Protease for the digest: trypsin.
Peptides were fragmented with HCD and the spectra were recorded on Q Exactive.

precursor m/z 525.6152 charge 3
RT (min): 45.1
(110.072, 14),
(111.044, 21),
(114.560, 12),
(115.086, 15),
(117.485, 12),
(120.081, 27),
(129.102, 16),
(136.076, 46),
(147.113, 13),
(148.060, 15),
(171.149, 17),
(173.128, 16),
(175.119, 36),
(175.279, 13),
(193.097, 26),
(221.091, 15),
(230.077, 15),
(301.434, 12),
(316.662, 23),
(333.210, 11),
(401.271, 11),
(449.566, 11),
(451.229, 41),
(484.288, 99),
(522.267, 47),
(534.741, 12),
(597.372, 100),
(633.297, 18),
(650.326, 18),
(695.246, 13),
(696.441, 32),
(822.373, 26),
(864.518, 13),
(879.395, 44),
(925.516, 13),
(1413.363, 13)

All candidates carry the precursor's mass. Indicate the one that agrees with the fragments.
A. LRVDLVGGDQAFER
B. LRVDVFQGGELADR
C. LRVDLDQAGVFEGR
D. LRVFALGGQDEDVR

A

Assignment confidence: 0.99
Peaks accounted for:
b5: 597.372
b4: 484.288
y4: 522.267
y8: 879.395
y3: 451.229
y1: 175.119
b6: 696.441
immonium F: 120.081
y7: 822.373
y5-H2O++: 316.662
y5-NH3: 633.297
y5: 650.326
int. GGD: 230.077
b9: 925.516